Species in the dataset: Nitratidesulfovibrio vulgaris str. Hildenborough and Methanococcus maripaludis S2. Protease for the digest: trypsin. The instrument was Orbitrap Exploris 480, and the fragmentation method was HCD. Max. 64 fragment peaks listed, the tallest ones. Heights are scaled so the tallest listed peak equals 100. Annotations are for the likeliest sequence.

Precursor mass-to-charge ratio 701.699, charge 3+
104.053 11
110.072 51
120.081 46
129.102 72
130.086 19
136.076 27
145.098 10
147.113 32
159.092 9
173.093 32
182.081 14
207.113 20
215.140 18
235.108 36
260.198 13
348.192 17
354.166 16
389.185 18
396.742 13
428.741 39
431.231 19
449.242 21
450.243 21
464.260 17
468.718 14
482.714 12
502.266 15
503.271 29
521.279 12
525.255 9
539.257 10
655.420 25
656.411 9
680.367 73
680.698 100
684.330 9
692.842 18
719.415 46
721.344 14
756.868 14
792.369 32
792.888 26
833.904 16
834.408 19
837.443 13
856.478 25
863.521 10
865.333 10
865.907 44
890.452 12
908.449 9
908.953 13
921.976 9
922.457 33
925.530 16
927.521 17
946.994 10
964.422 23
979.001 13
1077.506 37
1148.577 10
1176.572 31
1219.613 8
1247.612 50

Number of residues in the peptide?
19 residues in total.

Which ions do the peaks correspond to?
147.113 → y1 +K
260.198 → y2 +L
719.415 → y7
856.478 → y8 +H
428.741 → y8^2+
927.521 → y9 +A
464.260 → y9^2+
964.422 → b8
482.714 → b8^2+
1077.506 → b9 +L
539.257 → b9^2+
1176.572 → b10 +V
1247.612 → b11 +A
692.842 → b12^2+ +H
721.344 → b13^2+ +G
756.868 → b14^2+ +A
865.907 → b16^2+ +AM[Oxidation]
922.457 → b17^2+ +L
979.001 → b18^2+ +L
129.102 → y1-18
130.086 → y1-17
655.420 → y7-64
396.742 → y8-64^2+
684.330 → b12-17^2+
1148.577 → a10
1219.613 → a11
680.367 → precursor-64^3+
104.053 → imm M
110.072 → imm H
120.081 → imm F
680.698 → precursor-64^3+ 13C

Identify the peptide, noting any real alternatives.
FGEMERDVLVAHGAAM[Oxidation]LLK [secure, 99%]

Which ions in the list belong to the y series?
y1, y2, y7, y8 and y9.

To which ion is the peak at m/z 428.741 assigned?
The peak at m/z 428.741 comes from y8^2+, that is, the last 8 residues (HGAAMLLK), charge 2+.

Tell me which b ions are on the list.
b8, b9, b10, b11, b12, b13, b14, b16, b17 and b18.

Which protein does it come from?
DNA-directed RNA polymerase subunit beta (rpoB1, Q6LXI9, Methanococcus maripaludis), residues 514 to 532.